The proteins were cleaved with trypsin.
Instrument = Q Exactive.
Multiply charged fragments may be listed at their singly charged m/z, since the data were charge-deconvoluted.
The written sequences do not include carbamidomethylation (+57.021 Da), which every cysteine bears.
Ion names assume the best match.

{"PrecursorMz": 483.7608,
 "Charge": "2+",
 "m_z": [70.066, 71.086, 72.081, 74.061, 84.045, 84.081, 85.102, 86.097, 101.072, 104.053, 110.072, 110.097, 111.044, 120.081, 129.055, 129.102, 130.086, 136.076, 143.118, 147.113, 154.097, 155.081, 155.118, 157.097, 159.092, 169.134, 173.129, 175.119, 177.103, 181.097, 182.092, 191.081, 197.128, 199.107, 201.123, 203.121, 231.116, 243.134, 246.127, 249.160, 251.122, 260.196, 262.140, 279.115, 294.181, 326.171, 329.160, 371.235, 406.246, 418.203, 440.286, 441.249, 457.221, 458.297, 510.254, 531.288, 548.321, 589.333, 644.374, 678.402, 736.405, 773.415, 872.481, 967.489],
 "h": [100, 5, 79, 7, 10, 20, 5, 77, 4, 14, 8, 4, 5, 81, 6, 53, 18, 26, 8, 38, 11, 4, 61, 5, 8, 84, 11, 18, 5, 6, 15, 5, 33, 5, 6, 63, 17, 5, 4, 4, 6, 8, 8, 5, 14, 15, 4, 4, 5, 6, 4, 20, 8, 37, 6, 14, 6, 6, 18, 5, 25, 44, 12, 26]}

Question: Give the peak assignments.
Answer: y1 at 147.113, y2 at 260.196, y4 at 458.297, y5 at 589.333, y6 at 736.405, b2 at 231.116, y1-H2O at 129.102, y1-NH3 at 130.086, y4-H2O at 440.286, a2 at 203.121, int PT-H2O at 181.097, int PT at 199.107, int MF-CO at 251.122, int MF at 279.115, Imm-P at 70.066, Imm-V at 72.081, Imm-T at 74.061, Imm-K-NH3 at 84.081, Imm-L/I at 86.097, Imm-M at 104.053, Imm-F at 120.081

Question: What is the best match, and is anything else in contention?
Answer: VMFMPTIK
Confidence: 0.99